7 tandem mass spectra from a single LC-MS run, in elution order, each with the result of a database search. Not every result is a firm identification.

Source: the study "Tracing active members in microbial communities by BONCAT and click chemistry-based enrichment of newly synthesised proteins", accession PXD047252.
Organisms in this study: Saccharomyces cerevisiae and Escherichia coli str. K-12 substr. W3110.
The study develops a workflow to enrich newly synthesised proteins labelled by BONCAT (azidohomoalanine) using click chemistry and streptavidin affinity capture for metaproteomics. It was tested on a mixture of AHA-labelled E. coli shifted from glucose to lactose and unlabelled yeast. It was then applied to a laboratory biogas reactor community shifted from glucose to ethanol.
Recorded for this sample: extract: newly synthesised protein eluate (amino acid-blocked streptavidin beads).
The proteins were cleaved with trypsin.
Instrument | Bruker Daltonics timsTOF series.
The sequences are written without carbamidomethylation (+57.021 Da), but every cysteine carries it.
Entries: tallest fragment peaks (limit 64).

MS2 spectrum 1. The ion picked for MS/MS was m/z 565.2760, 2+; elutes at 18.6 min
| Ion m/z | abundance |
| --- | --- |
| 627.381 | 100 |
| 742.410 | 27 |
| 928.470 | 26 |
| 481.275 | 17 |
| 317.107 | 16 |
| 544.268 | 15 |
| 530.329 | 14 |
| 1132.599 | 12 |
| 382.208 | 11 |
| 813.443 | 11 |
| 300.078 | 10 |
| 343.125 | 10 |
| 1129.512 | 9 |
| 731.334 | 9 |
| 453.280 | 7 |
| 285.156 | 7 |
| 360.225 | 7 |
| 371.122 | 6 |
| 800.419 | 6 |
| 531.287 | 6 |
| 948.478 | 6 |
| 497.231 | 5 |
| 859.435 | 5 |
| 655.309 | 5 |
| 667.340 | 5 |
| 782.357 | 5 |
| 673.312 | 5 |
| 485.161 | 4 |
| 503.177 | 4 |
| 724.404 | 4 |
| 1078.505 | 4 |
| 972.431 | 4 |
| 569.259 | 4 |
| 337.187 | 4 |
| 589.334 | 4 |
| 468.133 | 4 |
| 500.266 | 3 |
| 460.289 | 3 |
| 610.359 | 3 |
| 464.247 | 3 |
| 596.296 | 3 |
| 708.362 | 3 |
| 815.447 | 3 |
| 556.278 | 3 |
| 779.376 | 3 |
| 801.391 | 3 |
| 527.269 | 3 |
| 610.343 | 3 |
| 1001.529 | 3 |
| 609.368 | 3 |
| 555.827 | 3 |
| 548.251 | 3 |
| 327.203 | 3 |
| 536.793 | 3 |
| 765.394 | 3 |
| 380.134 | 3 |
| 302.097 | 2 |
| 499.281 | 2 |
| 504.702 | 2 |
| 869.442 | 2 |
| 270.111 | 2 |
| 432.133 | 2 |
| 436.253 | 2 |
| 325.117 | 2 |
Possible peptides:
  SNDADPGLNVK (firm)
Molecular formula: C46H76N14O19
Theoretical neutral mass: 1128.5411 Da
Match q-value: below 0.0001
Organism: Escherichia coli
Residues the ladder does not order: S1-N2, G7-L8, N9-K11
Labelled peaks: 360.225: y3; 530.329: y5; 627.381: y6; 742.410: y7; 813.443: y8; 928.470: y9; 317.107: b3; 503.177: b5; 610.359: y6-NH3; 724.404: y7-H2O; 300.078: b3-NH3; 371.122: b4-NH3; 485.161: b5-H2O; 556.278: p-H2O²⁺; 285.156: internal-GLN; 302.097: internal-DAD; 327.203: internal-LNV; 382.208: internal-PGLN; 481.275: internal-PGLNV

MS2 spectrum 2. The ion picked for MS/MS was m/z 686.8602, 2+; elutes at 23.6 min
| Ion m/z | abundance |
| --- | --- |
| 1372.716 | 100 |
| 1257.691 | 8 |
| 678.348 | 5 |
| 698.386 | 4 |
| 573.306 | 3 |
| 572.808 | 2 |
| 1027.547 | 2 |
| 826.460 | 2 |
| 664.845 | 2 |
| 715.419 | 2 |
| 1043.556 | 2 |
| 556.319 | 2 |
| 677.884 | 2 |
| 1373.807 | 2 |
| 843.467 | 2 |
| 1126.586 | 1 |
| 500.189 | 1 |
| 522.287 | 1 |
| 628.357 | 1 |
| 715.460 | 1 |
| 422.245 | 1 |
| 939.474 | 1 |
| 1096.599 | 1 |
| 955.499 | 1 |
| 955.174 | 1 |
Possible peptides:
  DLTAEQAAERLR (good)
Molecular formula: C56H97N19O21
Theoretical neutral mass: 1371.7106 Da
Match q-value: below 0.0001
Organism: Escherichia coli
Residues the ladder does not order: A4-E5, A7-R12
Labelled peaks: 715.419: y6; 843.467: y7; 422.245: y7²⁺; 1043.556: y9; 522.287: y9²⁺; 572.808: y10²⁺; 1257.691: y11; 556.319: y4-NH3; 698.386: y6-NH3; 826.460: y7-NH3; 955.499: y8-NH3; 1126.586: y10-H2O; 678.348: p-NH3²⁺; 1372.716: p; 573.306: y10²⁺ 13C

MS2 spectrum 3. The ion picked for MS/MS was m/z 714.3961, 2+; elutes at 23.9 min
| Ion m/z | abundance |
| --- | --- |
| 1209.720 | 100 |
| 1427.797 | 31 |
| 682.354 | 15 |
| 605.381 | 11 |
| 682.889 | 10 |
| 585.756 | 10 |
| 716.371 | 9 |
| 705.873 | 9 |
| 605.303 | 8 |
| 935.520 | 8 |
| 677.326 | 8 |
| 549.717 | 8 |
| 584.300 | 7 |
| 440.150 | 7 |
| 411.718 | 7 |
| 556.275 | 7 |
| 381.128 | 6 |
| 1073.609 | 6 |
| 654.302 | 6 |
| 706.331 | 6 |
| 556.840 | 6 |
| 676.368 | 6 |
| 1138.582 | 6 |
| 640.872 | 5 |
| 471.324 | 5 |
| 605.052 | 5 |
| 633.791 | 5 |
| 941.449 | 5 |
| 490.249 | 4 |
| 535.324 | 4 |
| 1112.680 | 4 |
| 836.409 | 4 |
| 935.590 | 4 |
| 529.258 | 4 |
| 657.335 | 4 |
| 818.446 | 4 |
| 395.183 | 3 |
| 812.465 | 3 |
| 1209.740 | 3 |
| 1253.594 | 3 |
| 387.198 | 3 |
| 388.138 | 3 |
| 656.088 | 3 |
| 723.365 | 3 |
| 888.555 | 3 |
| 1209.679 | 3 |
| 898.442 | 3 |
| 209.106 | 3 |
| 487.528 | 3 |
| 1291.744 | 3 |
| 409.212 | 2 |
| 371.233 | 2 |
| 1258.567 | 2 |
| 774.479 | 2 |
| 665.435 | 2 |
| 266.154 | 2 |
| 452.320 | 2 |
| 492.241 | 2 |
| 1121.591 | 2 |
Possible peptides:
  M[Oxidation]APPQISAEVLKK (tentative)
Labelled peaks: 774.479: y7; 1112.680: y10; 556.840: y10²⁺; 1209.720: y11; 640.872: y12²⁺; 941.449: b9; 395.183: b4-H2O; 723.365: b7-H2O; 1427.797: p; 266.154: internal-APP

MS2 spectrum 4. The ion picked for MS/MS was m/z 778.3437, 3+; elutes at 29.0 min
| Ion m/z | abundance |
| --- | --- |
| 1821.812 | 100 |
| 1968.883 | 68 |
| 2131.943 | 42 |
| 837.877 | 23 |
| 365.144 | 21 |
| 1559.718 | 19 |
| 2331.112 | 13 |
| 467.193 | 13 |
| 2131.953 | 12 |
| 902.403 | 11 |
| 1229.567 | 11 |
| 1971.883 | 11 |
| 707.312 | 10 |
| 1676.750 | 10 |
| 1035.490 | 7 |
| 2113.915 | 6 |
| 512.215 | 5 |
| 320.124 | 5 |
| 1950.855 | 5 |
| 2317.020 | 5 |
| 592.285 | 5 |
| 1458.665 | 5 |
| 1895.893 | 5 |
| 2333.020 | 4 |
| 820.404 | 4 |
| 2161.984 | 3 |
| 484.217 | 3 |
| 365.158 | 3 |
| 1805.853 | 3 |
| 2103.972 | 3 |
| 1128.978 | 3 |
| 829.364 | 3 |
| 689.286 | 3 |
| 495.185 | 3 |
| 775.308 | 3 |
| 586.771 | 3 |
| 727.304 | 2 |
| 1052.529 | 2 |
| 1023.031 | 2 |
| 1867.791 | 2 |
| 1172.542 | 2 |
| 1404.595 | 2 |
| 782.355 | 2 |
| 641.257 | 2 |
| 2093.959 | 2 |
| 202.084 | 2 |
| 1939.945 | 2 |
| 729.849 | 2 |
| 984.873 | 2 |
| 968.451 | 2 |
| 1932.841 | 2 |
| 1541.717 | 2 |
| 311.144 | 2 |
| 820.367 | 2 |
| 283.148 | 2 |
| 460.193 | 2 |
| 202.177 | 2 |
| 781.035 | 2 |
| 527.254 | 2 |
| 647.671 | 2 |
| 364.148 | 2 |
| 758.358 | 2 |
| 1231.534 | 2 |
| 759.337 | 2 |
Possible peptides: no peptide assigned

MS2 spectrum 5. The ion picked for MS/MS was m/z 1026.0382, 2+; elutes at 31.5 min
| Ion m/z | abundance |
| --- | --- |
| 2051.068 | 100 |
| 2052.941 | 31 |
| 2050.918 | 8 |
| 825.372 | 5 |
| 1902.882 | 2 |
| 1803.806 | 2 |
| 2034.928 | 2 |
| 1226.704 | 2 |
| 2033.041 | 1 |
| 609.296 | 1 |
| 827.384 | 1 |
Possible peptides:
  HESGVVTDPQTVLPTTTLR (tentative)
Labelled peaks: 1226.704: y11; 609.296: b6; 825.372: b8; 2051.068: p

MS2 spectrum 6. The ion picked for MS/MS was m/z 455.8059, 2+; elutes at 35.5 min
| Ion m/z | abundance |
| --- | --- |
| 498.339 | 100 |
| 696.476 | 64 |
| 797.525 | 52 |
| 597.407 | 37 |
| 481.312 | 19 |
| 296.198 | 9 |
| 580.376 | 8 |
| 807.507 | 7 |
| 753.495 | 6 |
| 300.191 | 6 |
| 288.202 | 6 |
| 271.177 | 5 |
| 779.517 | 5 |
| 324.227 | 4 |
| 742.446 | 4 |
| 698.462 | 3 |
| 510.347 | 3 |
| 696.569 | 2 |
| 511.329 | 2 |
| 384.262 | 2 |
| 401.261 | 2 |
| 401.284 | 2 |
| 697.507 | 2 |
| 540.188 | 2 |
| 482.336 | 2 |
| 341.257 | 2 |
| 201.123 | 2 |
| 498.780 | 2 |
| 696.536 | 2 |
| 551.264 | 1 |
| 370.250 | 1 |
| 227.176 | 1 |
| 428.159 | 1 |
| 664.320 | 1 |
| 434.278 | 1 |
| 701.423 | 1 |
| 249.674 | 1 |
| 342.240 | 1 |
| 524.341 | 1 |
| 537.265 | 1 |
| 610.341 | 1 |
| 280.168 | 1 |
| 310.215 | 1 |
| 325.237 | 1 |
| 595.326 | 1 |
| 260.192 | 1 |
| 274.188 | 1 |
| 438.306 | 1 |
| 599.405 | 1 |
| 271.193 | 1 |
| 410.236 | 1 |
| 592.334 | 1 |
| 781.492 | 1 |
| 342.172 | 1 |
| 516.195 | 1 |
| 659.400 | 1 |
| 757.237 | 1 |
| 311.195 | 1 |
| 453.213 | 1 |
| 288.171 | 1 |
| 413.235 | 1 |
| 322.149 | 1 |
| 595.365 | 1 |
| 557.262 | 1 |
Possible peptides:
  ITVVPILR (firm)
Molecular formula: C43H79N11O10
Theoretical neutral mass: 909.6011 Da
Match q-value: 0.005
Organism: Escherichia coli
Residues the ladder does not order: L7-R8
Labelled peaks: 288.202: y2; 401.284: y3; 498.339: y4; 249.674: y4²⁺; 597.407: y5; 696.476: y6; 797.525: y7; 271.177: y2-NH3; 384.262: y3-NH3; 481.312: y4-NH3; 580.376: y5-NH3; 779.517: y7-H2O; 296.198: b3-H2O; 201.123: internal-TV; 227.176: internal-IL; 300.191: internal-TVV; 324.227: internal-PIL

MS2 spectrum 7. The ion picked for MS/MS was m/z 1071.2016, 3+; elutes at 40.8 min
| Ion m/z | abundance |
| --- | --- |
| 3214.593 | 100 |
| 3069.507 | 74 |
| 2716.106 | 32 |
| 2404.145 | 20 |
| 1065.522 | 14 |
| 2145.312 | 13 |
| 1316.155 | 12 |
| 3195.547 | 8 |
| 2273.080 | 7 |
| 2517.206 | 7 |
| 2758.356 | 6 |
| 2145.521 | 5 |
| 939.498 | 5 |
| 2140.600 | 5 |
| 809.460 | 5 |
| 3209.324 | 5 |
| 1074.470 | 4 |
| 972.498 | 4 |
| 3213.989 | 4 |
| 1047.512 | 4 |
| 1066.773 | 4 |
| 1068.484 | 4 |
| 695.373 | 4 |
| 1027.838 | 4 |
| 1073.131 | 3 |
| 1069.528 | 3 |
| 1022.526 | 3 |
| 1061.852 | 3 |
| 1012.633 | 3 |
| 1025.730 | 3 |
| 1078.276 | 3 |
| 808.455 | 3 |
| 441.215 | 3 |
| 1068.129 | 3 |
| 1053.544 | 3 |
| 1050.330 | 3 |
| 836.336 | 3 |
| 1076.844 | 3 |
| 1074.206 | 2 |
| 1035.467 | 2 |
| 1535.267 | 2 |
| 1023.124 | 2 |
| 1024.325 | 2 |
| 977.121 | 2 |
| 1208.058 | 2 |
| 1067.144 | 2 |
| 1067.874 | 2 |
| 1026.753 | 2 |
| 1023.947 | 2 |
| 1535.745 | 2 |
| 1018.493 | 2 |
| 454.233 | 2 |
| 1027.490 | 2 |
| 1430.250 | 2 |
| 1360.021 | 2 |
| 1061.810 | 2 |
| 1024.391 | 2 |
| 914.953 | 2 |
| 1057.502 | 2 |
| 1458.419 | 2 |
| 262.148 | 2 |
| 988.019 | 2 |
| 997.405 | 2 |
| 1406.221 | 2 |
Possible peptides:
  AAPDVQLLMNDSQNDQSKQNDQIDVLLAK (good)
Molecular formula: C134H223N39O50S
Theoretical neutral mass: 3210.5827 Da
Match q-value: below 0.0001
Organism: Escherichia coli
Residues the ladder does not order: P3-V5, Q6-L7, S12-K29
Labelled peaks: 1022.526: y18²⁺; 2273.080: y20; 2404.145: y21; 2517.206: y22; 2758.356: y24; 3069.507: y27; 1535.267: y27²⁺; 454.233: b5; 695.373: b7; 808.455: b8; 939.498: b9; 1053.544: b10; 1065.522: p-NH3³⁺